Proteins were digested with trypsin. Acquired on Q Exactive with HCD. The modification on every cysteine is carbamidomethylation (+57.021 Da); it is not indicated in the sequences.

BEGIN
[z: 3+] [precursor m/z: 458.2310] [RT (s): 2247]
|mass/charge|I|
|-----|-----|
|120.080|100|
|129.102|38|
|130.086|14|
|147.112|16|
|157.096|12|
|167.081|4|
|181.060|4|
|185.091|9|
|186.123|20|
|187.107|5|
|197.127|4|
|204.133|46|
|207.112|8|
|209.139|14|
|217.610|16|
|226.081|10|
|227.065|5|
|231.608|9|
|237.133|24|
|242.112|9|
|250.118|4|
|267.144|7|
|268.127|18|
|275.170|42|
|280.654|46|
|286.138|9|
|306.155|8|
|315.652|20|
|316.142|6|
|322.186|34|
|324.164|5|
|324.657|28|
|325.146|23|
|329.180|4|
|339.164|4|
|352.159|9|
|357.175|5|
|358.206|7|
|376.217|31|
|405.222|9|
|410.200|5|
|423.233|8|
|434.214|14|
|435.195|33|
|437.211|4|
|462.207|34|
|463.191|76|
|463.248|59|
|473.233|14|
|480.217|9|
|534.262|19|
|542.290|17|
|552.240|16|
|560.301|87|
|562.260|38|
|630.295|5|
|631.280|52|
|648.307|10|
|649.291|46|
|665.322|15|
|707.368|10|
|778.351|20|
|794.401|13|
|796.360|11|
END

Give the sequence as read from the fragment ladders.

From precursor m/z 458.2310 and charge 3+, the neutral mass comes to 1371.671 Da.

Starting from water plus a proton (19.018), the y series reads from the C-terminus:
y1 147.112: +128.094 = K
y2 204.133: +57.021 = G
y3 275.170: +71.037 = A
y4 376.217: +101.047 = T
y5 463.248: +87.031 = S
y6 560.301: +97.053 = P
y7 707.368: +147.067 = F
y8 794.401: +87.033 = S
MH+ minus the last y ion: 578.28 = an unassigned stretch

Reading, N- to C-terminus: [578.28]SFPSTAGK (unresolved stretches are given as masses).

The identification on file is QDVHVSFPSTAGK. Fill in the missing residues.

QDVHV accounts for the 578.28 gap (calc. 578.281).
The peptide's calculated mass is 1371.678 Da.

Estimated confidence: high
Labelled peaks: y1 = 147.112, y2 = 204.133, y3 = 275.170, y4 = 376.217, y5 = 463.248, y6 = 560.301, y6^2 = 280.654, y7 = 707.368, y8 = 794.401, b4 = 480.217, y1-18 = 129.102, y1-17 = 130.086, y2-18 = 186.123, y2-17 = 187.107, y4-18 = 358.206, y6-18 = 542.290, b2-18 = 226.081, b2-17 = 227.065, b3-18 = 325.146, b4-18 = 462.207, b4-17 = 463.191, b4-18^2 = 231.608, b5-17 = 562.260, b6-18 = 648.307, b6-17 = 649.291, b6-18^2 = 324.657, b7-17 = 796.360, int PS-28 = 157.096, int PS-18 = 167.081, int PS = 185.091, int VH-28 = 209.139, int VH = 237.133, int PST-18 = 268.127, int PST = 286.138, int HVS-18 = 306.155, int HVS = 324.164, int DVH = 352.159, int PSTA = 357.175, int VHVS = 423.233, imm. F = 120.080